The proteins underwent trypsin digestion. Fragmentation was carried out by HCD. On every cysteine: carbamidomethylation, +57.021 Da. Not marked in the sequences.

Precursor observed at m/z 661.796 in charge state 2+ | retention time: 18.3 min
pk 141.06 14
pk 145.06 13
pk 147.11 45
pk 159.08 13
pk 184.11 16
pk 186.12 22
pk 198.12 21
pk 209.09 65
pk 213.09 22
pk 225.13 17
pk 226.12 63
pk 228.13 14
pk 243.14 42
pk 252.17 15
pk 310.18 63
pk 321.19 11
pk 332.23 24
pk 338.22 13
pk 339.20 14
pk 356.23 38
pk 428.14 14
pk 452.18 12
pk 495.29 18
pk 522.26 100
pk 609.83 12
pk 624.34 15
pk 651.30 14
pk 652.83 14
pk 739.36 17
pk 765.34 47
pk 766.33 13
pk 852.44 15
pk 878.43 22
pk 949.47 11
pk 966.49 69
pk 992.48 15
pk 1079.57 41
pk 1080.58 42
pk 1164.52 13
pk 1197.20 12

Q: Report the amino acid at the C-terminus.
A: K, that is, lysine.

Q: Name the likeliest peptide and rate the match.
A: ASGDNLNEPDYK
Estimated probability: 99%
Competing matches: none

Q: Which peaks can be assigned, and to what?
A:
* 141.06 = b2-H2O
* 147.11 = y1
* 159.08 = b2
* 310.18 = y2
* 428.14 = b5-NH3
* 522.26 = y4
* 651.30 = y5
* 765.34 = y6
* 878.43 = y7
* 1164.52 = y10
Apparently also in the isolation window: NKINLDEYGKK [z=2] - b2 243.14, y3 332.23, b3 356.23, y4 495.29, y5 624.34, y6 739.36, y7 852.44, y8 966.49, y9 1079.57